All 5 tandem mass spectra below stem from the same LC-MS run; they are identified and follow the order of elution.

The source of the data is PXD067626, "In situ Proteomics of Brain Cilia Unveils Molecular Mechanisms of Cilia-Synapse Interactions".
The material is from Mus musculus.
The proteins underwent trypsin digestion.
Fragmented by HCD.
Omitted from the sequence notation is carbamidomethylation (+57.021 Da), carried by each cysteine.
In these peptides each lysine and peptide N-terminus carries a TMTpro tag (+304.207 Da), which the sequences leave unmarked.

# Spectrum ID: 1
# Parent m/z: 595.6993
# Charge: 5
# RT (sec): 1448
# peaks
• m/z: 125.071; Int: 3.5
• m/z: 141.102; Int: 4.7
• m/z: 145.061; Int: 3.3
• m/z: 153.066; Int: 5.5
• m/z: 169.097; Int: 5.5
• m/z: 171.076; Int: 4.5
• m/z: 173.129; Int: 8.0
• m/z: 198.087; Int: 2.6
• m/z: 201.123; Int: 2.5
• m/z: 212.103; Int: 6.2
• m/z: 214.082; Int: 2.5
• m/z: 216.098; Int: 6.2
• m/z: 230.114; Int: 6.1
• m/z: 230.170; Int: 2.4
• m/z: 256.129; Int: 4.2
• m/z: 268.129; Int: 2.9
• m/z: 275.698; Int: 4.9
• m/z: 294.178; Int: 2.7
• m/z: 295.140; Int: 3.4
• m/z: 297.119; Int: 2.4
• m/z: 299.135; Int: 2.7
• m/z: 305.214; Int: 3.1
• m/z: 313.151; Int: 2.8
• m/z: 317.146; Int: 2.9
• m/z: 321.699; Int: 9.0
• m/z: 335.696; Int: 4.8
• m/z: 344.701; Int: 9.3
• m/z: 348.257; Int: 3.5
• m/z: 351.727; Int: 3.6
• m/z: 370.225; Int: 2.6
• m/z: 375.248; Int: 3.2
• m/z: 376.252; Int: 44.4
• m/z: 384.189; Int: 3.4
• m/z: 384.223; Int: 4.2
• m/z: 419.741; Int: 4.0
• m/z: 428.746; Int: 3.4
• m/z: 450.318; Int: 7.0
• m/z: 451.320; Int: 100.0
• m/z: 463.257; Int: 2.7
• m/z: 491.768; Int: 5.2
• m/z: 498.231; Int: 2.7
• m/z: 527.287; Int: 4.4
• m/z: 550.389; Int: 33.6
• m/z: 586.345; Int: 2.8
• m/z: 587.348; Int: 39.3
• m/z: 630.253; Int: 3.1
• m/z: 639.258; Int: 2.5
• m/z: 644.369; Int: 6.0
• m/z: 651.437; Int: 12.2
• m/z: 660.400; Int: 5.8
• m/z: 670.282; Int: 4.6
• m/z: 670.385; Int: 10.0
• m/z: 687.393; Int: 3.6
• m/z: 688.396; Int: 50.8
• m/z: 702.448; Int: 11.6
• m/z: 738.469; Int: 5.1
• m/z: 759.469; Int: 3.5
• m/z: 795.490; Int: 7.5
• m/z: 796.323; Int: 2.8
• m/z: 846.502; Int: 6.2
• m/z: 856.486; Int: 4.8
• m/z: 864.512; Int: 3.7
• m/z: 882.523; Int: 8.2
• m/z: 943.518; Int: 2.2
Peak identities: 451.320 -> y1+; 550.389 -> y2+; 275.698 -> y2++; 651.437 -> y3+; 738.469 -> y4+; 795.490 -> y5+; 882.523 -> y6+; 376.252 -> b1+; 587.348 -> b3+; 688.396 -> b4+; 856.486 -> b6+; 943.518 -> b7+; 864.512 -> y6-H2O+; 670.385 -> b4-H2O+; 348.257 -> a1+; 660.400 -> a4+; 141.102 -> int(PA-CO); 145.061 -> int(SG); 169.097 -> int(PA); 173.129 -> int(TV-CO); 198.087 -> int(NT-H2O); 201.123 -> int(TV); 212.103 -> int(PN); 216.098 -> int(NT); 230.114 -> int(QT); 256.129 -> int(PAS); 295.140 -> int(PNT-H2O); 299.135 -> int(SQT-H2O); 313.151 -> int(PNT); 317.146 -> int(SQT); 384.189 -> int(NTPA); 498.231 -> int(PASGAN); 305.214 -> intact tag
Proposed peptide: APNTPASGANGDGSM[Oxidation]SQTQSGSTVK (highly likely, 90%)
Elemental formula: C108[13C]14H202N32[15N]4O47S
Protein match: Protease 1 (P15636)
Position in protein: 287-311
Protein's organism: Achromobacter lyticus

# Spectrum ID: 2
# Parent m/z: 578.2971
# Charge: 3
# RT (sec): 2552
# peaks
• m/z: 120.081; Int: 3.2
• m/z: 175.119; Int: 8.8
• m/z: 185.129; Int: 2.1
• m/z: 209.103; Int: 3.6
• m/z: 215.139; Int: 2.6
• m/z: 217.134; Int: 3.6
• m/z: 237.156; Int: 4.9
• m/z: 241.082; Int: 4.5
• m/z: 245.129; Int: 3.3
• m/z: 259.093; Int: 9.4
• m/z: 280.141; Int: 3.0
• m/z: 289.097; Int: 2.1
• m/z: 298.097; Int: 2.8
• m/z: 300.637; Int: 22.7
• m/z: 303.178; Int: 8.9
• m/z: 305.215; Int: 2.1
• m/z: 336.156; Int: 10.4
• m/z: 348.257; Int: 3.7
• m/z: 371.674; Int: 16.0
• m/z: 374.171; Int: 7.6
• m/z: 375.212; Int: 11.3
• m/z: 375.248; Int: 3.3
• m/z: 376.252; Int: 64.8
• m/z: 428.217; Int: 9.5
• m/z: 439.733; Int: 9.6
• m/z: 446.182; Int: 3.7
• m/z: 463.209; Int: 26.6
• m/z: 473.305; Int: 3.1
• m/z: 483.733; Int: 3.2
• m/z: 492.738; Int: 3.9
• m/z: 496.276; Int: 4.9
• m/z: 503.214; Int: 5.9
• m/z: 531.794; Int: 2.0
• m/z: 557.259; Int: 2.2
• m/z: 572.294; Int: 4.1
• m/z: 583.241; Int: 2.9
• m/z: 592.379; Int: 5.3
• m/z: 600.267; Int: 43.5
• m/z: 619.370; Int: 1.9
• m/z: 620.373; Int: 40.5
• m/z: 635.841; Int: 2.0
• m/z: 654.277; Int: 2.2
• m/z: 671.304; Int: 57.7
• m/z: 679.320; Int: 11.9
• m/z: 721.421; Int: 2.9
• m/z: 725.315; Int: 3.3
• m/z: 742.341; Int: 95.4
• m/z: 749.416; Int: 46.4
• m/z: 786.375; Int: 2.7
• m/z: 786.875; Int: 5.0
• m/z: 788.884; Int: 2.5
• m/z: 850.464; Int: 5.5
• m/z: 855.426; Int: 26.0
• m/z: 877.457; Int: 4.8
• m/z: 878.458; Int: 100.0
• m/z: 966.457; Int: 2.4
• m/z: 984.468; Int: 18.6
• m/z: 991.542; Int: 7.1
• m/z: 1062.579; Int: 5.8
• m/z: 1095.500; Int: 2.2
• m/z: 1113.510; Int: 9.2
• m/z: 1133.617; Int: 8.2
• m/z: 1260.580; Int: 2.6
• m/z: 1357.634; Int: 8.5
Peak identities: 175.119 -> y1+; 303.178 -> y3+; 463.209 -> y4+; 600.267 -> y5+; 300.637 -> y5++; 671.304 -> y6+; 336.156 -> y6++; 742.341 -> y7+; 371.674 -> y7++; 855.426 -> y8+; 428.217 -> y8++; 984.468 -> y9+; 492.738 -> y9++; 1113.510 -> y10+; 557.259 -> y10++; 1260.580 -> y11+; 1357.634 -> y12+; 679.320 -> y12++; 376.252 -> b1+; 473.305 -> b2+; 620.373 -> b3+; 749.416 -> b4+; 878.458 -> b5+; 991.542 -> b6+; 1062.579 -> b7+; 1133.617 -> b8+; 635.841 -> b9++; 446.182 -> y4-NH3+; 583.241 -> y5-NH3+; 654.277 -> y6-NH3+; 725.315 -> y7-NH3+; 966.457 -> y9-H2O+; 483.733 -> y9-H2O++; 1095.500 -> y10-H2O+; 348.257 -> a1+; 592.379 -> a3+; 721.421 -> a4+; 850.464 -> a5+; 572.294 -> precursor-H2O+++; 185.129 -> int(IA); 209.103 -> int(AH); 217.134 -> int(PF-CO); 241.082 -> int(EE-H2O); 245.129 -> int(PF); 259.093 -> int(EE); 280.141 -> int(AAH); 289.097 -> int(CGA); 298.097 -> int(HC); 374.171 -> int(PFE); 503.214 -> int(PFEE); 120.081 -> imm. F; 305.215 -> intact tag
Proposed peptide: APFEEIAAHCGAR (almost certain, 99%)
Elemental formula: C69[13C]7H118N20[15N]2O22S
Protein match: Protein EFR3 homolog B (Efr3b, Q6ZQ18)
Position in protein: 754-766
Protein's organism: Mus musculus

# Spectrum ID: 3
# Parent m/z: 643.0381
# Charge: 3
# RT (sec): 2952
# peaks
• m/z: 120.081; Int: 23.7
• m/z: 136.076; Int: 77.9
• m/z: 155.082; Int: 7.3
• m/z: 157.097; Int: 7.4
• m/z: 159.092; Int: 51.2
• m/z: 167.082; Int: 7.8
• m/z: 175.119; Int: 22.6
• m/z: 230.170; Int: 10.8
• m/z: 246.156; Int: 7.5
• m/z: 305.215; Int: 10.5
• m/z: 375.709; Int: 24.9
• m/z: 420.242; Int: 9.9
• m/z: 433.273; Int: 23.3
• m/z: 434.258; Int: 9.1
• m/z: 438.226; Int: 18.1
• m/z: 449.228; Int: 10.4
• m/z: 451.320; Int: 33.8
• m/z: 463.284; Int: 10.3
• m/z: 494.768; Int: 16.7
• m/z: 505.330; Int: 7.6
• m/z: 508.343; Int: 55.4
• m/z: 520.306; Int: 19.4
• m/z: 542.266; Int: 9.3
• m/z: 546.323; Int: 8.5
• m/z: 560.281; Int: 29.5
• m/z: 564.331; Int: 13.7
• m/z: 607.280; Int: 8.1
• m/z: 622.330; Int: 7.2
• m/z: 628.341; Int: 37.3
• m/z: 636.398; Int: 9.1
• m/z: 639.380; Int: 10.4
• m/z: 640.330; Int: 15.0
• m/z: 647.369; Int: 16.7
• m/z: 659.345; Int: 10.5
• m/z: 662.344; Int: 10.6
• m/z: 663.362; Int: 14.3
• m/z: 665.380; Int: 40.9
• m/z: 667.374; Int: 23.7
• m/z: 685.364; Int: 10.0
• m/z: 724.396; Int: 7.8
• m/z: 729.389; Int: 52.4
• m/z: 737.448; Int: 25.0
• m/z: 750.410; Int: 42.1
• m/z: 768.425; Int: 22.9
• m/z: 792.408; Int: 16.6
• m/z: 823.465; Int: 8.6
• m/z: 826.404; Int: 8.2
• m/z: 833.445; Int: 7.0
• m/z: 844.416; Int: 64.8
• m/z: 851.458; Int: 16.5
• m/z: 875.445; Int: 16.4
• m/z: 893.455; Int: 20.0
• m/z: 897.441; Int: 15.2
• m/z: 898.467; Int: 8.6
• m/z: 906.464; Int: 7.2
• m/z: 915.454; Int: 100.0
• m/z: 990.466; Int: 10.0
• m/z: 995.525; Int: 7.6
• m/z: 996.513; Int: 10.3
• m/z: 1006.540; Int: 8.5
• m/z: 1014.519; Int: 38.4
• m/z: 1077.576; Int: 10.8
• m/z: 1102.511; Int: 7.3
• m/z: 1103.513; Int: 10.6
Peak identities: 451.320 -> y1+; 508.343 -> y2+; 636.398 -> y3+; 737.448 -> y4+; 434.258 -> b1+; 663.362 -> b3+; 792.408 -> b4+; 893.455 -> b5+; 1006.540 -> b6+; 1077.576 -> b7+; 875.445 -> b5-H2O+; 305.215 -> intact tag
Proposed peptide: ETQETLALTQGK (almost certain, 99%)
Elemental formula: C71[13C]14H145N17[15N]4O28
Protein match: Liprin-alpha 1 (Ppfia1, B8QI33)
Position in protein: 56-67
Protein's organism: Mus musculus

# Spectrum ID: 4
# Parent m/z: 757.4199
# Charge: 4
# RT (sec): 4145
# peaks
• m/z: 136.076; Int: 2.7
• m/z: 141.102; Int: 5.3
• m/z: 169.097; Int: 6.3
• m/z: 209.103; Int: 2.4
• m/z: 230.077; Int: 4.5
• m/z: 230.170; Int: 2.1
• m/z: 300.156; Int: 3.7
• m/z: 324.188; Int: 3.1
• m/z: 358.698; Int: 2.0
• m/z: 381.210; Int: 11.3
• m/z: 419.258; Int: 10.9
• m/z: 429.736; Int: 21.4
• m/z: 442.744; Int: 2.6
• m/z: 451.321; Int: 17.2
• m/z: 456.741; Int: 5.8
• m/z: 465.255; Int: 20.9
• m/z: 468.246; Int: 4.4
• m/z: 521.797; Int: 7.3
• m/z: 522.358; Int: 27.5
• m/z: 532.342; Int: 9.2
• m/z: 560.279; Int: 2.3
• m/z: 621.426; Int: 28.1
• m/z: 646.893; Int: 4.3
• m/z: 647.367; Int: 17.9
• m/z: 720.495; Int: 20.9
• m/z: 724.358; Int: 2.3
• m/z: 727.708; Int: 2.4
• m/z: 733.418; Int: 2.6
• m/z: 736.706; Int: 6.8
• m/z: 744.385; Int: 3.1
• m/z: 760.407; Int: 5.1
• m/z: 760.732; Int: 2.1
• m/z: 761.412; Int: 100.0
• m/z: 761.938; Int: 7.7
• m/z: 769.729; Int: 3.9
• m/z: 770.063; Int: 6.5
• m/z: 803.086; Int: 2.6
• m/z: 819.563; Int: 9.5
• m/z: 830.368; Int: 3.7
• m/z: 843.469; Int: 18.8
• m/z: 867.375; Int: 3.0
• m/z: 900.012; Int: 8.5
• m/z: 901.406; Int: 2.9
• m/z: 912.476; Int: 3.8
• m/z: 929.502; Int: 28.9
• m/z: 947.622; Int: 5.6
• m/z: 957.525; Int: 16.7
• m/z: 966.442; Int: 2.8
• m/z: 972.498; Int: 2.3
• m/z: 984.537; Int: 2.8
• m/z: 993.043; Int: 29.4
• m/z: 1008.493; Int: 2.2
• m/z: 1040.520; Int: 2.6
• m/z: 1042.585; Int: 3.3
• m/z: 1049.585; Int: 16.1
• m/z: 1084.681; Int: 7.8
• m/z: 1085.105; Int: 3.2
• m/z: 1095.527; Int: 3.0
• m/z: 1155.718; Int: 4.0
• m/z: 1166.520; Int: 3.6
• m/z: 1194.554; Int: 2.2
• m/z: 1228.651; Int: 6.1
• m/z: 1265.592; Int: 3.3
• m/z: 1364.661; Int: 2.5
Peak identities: 451.321 -> y1+; 522.358 -> y2+; 621.426 -> y3+; 720.495 -> y4+; 819.563 -> y5+; 947.622 -> y6+; 1084.681 -> y7+; 1155.718 -> y8+; 646.893 -> y9++; 761.938 -> y11++; 843.469 -> y12++; 900.012 -> y13++; 957.525 -> y14++; 993.043 -> y15++; 1049.585 -> y16++; 1085.105 -> y17++; 419.258 -> b1+; 532.342 -> b2+; 647.367 -> b3+; 761.412 -> b4+; 929.502 -> b6+; 1042.585 -> b7+; 1228.651 -> b9+; 1040.520 -> b16++; 736.706 -> b17+++; 769.729 -> b18+++; 984.537 -> y15-NH3++; 744.385 -> b4-NH3+; 912.476 -> b6-NH3+; 733.418 -> a4+; 141.102 -> int(PA-CO); 169.097 -> int(PA); 209.103 -> int(HA); 230.077 -> int(DN); 300.156 -> int(IAD); 468.246 -> int(PAIAD); 136.076 -> imm. Y; 770.063 -> b18+++ isotope
Proposed peptide: NIDNPAIADIYTEHAHQVVVAK (almost certain, 99%)
Elemental formula: C123[13C]14H218N32[15N]4O40
Protein match: WD repeat-containing protein 1 (Wdr1, O88342)
Position in protein: 44-65
Protein's organism: Mus musculus

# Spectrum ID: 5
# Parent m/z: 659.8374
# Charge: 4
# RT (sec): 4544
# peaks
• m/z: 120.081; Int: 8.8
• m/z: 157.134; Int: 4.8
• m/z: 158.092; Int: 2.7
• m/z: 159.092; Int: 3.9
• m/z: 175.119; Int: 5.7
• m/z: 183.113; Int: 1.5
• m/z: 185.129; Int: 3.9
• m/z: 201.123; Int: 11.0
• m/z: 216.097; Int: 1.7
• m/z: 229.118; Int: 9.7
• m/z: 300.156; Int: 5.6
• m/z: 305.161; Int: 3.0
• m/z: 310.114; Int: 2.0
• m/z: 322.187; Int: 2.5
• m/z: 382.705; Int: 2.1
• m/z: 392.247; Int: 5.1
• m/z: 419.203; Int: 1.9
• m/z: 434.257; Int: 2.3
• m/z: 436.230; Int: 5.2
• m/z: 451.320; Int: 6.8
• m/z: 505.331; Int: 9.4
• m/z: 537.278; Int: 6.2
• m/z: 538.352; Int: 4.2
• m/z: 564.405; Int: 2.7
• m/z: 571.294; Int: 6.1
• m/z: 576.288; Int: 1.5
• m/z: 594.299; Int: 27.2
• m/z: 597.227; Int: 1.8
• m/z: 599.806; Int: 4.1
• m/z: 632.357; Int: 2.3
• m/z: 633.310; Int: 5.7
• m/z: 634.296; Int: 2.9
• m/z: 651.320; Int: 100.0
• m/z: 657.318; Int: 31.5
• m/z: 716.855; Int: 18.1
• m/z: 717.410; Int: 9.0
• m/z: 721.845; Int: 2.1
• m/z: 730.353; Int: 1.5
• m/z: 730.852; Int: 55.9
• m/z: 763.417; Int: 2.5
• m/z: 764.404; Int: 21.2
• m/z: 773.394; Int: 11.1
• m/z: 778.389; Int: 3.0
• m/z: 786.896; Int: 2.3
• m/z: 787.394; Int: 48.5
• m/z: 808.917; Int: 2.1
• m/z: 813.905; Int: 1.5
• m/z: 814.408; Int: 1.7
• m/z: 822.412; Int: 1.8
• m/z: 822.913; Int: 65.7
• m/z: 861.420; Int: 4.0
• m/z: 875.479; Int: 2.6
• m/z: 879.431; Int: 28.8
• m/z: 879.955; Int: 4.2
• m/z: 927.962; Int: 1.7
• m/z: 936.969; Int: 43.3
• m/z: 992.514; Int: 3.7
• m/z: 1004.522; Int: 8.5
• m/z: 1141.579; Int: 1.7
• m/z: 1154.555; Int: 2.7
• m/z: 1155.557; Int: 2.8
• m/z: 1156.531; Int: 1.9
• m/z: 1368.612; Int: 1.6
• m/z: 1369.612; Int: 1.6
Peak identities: 175.119 -> y1+; 322.187 -> y2+; 436.230 -> y3+; 537.278 -> y4+; 594.299 -> y5+; 651.320 -> y6+; 764.404 -> y7+; 382.705 -> y7++; 879.431 -> y8+; 992.514 -> y9+; 392.247 -> b1+; 505.331 -> b2+; 717.410 -> b4+; 875.479 -> b6+; 1004.522 -> b7+; 1141.579 -> b8+; 571.294 -> b8++; 599.806 -> b9++; 657.318 -> b10++; 730.852 -> b11++; 787.394 -> b12++; 822.913 -> b13++; 936.969 -> b15++; 158.092 -> y1-NH3+; 305.161 -> y2-NH3+; 419.203 -> y3-NH3+; 576.288 -> y5-H2O+; 633.310 -> y6-H2O+; 634.296 -> y6-NH3+; 861.420 -> y8-H2O+; 721.845 -> b11-H2O++; 778.389 -> b12-H2O++; 813.905 -> b13-H2O++; 927.962 -> b15-H2O++; 157.134 -> int(LA-CO); 185.129 -> int(LA); 201.123 -> int(LD-CO); 216.097 -> int(TN); 229.118 -> int(LD); 300.156 -> int(ALD); 310.114 -> int(HGD); 120.081 -> imm. F; 814.408 -> b13-H2O++ isotope
Proposed peptide: SIPDGTEHGDFLALDLGGTNFR (almost certain, 99%)
Elemental formula: C110[13C]7H179N29[15N]2O38
Protein match: Hexokinase-1 (Hk1, P17710)
Position in protein: 574-595
Protein's organism: Mus musculus